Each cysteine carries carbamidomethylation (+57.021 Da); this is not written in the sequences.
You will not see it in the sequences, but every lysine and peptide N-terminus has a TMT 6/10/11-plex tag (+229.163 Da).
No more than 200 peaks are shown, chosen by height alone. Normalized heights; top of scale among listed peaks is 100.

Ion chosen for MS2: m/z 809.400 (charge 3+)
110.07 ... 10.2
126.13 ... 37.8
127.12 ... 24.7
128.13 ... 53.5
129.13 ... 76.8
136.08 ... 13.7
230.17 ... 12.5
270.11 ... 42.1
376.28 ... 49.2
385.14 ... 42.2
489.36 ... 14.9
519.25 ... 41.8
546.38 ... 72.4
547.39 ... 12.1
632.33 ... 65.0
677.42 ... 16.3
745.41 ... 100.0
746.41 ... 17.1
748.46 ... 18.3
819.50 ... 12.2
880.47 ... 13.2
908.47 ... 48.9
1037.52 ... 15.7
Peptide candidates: {"CELLYEGPGDDEAAMGIK": "secure"}
Modified residues: only the fixed ones | Share of listed intensity explained: 97% | Backbone bonds with an ion: 11 of 17 | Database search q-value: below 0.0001
Assigned peaks:
376.28,y1 +K
489.36,y2 +I
546.38,y3 +G
677.42,y4 +M
748.46,y5 +A
819.50,y6 +A
519.25,b2 +CE
632.33,b3 +L
745.41,b4 +L
908.47,b5 +Y
1037.52,b6 +E
270.11,internal-PGD
385.14,internal-PGDD
136.08,imm. Y
230.17,intact tag
126.13,reporter
127.12,reporter
128.13,reporter
129.13,reporter
547.39,y3 iso1
746.41,b4 iso1

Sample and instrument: In terms of species, the sample is from Danio rerio. The sample: material: testis; time: 21 days exposure. enzyme=trypsin. Analysis was carried out on Q Exactive.